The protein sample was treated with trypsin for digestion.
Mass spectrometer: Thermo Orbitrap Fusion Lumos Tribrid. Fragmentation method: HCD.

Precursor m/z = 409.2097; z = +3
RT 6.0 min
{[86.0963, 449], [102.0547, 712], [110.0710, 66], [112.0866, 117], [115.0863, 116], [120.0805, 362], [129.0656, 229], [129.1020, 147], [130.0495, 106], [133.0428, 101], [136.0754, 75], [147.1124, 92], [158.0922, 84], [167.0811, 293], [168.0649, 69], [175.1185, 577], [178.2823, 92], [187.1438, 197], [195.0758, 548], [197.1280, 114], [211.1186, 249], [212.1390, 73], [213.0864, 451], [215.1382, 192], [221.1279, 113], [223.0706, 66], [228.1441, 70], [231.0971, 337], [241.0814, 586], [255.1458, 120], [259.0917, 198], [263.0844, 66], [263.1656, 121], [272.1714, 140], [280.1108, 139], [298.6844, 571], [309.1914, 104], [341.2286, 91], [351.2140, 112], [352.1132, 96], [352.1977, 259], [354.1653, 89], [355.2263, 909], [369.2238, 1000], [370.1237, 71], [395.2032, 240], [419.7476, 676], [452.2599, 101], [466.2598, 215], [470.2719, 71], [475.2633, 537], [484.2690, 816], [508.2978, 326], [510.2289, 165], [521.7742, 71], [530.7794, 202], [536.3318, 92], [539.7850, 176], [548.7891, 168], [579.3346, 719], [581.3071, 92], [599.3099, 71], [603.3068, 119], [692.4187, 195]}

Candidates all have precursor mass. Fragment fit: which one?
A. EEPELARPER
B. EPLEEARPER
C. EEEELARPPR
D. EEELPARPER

Best fit: C
The number of matched b and y ions is 4 for A, 2 for B, 10 for C and 5 for D.

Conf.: near certain, 99%
Peak assignments: 175.1185 -> y1, 272.1714 -> y2, 369.2238 -> y3, 263.1656 -> y4++, 298.6844 -> y5++, 355.2263 -> y6++, 419.7476 -> y7++, 484.2690 -> y8++, 548.7891 -> y9++, 259.0917 -> b2, 158.0922 -> y1-NH3, 255.1458 -> y2-NH3, 351.2140 -> y3-H2O, 352.1977 -> y3-NH3, 508.2978 -> y4-NH3, 579.3346 -> y5-NH3, 692.4187 -> y6-NH3, 475.2633 -> y8-H2O++, 539.7850 -> y9-H2O++, 241.0814 -> b2-H2O, 370.1237 -> b3-H2O, 102.0547 -> a1, 231.0971 -> a2, 228.1441 -> internal AR, 341.2286 -> internal LAR, 470.2719 -> internal ELAR, 86.0963 -> imm(L/I), 112.0866 -> imm(R-NH3)